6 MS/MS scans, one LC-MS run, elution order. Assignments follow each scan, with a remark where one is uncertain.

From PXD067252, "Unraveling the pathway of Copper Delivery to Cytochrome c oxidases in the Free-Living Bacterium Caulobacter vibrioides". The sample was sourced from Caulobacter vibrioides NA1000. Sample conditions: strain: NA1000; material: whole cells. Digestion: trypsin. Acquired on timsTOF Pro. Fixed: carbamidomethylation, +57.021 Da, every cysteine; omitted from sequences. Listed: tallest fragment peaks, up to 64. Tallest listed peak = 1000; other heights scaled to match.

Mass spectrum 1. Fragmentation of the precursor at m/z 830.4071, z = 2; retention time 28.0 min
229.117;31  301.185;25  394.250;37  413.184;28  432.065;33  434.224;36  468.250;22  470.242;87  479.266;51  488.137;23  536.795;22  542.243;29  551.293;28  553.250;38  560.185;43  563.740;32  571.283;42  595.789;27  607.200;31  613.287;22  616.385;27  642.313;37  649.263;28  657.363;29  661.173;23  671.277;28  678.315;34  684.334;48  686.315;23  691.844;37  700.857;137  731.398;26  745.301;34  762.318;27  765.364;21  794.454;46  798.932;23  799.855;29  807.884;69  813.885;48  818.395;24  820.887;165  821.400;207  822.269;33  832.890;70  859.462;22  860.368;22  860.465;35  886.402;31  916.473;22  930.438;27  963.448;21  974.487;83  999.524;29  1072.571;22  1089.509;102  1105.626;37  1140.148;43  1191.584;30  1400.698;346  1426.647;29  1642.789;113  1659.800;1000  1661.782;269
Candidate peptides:
* MGAPLTDDGADEIAKR (confidence 90%)
Ions assigned: precursor (1659.800); y13 (1400.698); precursor-18^2+ (821.400); y13^2+ (700.857); y10 (1089.509); b5 (470.242); y9 (974.487); b6 (571.283); y13-18^2+ (691.844); int(PLTDD) (542.243); y5 (616.385); y11^2+ (595.789); y6 (731.398); b7 (686.315); y8 (859.462)

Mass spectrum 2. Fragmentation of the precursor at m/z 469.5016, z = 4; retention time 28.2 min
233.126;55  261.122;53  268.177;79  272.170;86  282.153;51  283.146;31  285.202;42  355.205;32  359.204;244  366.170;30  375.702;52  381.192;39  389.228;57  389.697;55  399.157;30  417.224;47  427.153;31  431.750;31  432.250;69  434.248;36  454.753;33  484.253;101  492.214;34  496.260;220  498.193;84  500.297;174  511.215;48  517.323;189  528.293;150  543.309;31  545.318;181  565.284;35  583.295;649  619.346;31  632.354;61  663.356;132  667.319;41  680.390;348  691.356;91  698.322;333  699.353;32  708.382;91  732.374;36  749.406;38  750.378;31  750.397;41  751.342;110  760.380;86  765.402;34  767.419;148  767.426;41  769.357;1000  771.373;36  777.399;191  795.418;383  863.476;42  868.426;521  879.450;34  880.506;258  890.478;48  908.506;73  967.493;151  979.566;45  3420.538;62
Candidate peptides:
* KRPYYSIVVADSHSPR (confidence 99%)
Ions assigned: y7 (769.357); y5 (583.295); y8 (868.426); b6 (795.418); a5 (680.390); y6 (698.322); a7 (880.506); y3 (359.204); y4 (496.260); b6-18 (777.399); a4 (517.323); b4 (545.318); y9 (967.493); b4-17 (528.293); a6 (767.419); y7-18 (751.342); y9^2+ (484.253); b5-17 (691.356); b5 (708.382); y2 (272.170); b2-17 (268.177); b7 (908.506); int(PY-28) (233.126); b6-17^2+ (389.697); int(PY) (261.122); int(PYYS) (511.215); b7-18 (890.478); int(RPY) (417.224); b2 (285.202); y5-18 (565.284); b7^2+ (454.753); y5-18^2+ (283.146); b13-17^2+ (750.378)

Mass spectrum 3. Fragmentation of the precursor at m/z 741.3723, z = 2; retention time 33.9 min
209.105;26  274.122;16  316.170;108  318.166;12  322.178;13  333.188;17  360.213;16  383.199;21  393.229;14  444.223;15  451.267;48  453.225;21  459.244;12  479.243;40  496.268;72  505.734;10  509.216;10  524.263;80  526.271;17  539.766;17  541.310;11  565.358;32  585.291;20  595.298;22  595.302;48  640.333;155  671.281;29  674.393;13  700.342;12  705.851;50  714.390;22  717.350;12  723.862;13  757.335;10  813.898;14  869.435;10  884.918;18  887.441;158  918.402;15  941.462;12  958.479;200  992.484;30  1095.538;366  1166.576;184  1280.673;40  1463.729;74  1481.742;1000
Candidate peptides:
* AMLAHACYIYIR (confidence 99%)
Ions assigned: precursor (1481.742); y8 (1095.538); y7 (958.479); y9 (1166.576); y6 (887.441); y10^2+ (640.333); b3 (316.170); b5 (524.263); a5 (496.268); y11^2+ (705.851); b6 (595.302); y3 (451.267); int(MLAH) (453.225); y8-17^2+ (539.766); b8 (918.402); y6^2+ (444.223); y7-17 (941.462)

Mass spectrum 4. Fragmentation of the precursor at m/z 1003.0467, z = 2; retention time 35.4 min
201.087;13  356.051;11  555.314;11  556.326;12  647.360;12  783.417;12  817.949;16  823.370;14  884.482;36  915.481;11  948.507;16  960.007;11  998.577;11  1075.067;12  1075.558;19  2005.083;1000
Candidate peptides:
* AEVALAGTSAHLPQGLAVSGR (confidence 60%)
* something unlisted (confidence 40%)
Ions assigned: precursor (2005.083); y9 (884.482); y17^2+ (817.949); b2 (201.087); b6 (555.314)

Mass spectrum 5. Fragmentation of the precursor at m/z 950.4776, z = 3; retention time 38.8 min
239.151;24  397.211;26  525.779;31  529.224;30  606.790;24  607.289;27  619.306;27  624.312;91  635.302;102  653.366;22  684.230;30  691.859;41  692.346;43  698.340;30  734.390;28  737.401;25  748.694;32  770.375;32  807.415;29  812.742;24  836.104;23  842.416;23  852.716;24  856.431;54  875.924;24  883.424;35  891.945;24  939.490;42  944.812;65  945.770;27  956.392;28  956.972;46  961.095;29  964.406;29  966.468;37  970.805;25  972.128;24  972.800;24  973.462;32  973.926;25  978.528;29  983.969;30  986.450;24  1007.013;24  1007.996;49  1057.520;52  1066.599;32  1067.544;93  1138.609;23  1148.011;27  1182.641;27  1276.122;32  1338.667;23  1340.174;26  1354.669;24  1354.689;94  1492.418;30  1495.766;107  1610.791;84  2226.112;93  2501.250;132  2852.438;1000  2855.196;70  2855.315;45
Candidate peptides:
* VTVDHRFDGGQGLIDTAQTTLYWQK (confidence 90%)
Ions assigned: b14 (1495.766); b12^2+ (635.302); y8 (1067.544); b21 (2226.112); y4 (624.312); b15 (1610.791); precursor-17^3+ (944.812); b16^2+ (856.431); y7 (939.490); b17-17^2+ (883.424); y12^2+ (734.390); y4-17 (607.289); b4-18 (397.211); y5 (737.401); b17^2+ (891.945); y11 (1354.669); b11^2+ (606.790); y9 (1138.609)

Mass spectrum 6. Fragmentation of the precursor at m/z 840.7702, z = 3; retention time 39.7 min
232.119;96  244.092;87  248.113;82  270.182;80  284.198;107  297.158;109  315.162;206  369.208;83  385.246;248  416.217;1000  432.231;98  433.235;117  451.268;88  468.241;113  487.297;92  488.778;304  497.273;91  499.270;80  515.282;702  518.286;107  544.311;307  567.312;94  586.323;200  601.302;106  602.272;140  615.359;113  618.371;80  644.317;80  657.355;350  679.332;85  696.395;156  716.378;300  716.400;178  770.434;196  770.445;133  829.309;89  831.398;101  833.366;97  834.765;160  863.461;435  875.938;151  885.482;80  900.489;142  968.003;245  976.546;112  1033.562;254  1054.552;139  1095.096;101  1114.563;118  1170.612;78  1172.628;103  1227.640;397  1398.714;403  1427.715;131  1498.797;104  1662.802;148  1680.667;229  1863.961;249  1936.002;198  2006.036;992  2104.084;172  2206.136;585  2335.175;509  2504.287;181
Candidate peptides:
* GKETVAALNETMEIGLFTAKPGDK (confidence 99%)
Ions assigned: b4 (416.217); y19 (2006.036); b5 (515.282); y21 (2206.136); y22 (2335.175); y8 (863.461); b7 (657.355); y5 (544.311); y9^2+ (488.778); y10 (1033.562); y17 (1863.961); y18^2+ (968.003); b3 (315.162); b6 (586.323); y7 (716.400); precursor-18^3+ (834.765); y16^2+ (875.938); b8 (770.445); b11 (1114.563); y9 (976.546); b3-18 (297.158); int(IGL) (284.198); y8^2+ (432.231); b5-18 (497.273); int(NE) (244.092); b13-17^2+ (679.332)